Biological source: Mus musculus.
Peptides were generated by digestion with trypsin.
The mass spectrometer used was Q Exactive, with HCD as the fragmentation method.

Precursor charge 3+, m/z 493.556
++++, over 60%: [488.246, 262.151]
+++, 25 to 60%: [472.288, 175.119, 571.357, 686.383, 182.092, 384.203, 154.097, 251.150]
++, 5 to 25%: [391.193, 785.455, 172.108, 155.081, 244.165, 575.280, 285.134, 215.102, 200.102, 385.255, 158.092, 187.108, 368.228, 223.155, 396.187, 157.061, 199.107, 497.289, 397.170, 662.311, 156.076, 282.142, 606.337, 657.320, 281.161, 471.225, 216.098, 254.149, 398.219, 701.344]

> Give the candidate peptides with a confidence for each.
VFHLC(+57.02)C(+57.02)SSPESR (0.99)

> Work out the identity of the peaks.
[(488.246, "y(4)"), (262.151, "y(2)"), (175.119, "y(1)"), (384.203, "b(3)"), (391.193, "y(3)"), (575.280, "y(5)"), (158.092, "y(1)-NH3"), (497.289, "b(4)"), (662.311, "y(6)"), (657.320, "b(5)"), (471.225, "y(4)-NH3"), (398.219, "int FHL")]

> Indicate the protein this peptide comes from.
Rho guanine nucleotide exchange factor TIAM1 (Tiam1, Q60610), residues 1372 to 1383.